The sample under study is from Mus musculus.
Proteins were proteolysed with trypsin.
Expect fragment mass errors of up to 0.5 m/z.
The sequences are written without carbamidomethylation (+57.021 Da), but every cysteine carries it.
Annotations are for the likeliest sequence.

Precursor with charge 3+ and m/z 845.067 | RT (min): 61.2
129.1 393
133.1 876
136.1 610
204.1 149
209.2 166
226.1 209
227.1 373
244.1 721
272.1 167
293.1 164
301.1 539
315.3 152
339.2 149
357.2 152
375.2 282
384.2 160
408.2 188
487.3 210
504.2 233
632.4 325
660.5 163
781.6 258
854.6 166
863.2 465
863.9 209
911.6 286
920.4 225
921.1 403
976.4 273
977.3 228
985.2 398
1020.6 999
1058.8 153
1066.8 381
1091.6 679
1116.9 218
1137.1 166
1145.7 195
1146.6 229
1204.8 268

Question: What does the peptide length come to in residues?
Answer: 22 residues.

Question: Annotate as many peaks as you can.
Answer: 204.1 -> y2 +GK | 375.2 -> y4 +GN | 504.2 -> y5 +E | 632.4 -> y6 +K | 660.5 -> y12^2 | 781.6 -> y14^2 +LE | 863.2 -> y15^2 +Y | 920.4 -> y16^2 +D | 985.2 -> y17^2 +E | 1066.8 -> y18^2 +Y | 1116.9 -> y19^2 +T | 1145.7 -> y20^2 +G | 244.1 -> b2 +DQ | 301.1 -> b3 +G | 129.1 -> y1-H2O | 357.2 -> y4-H2O | 911.6 -> y16-H2O^2 | 226.1 -> b2-H2O | 384.2 -> b4-H2O | 136.1 -> immonium Y

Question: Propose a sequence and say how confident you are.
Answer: DQGTYEDYLEGLRVFDKEGNGK 99%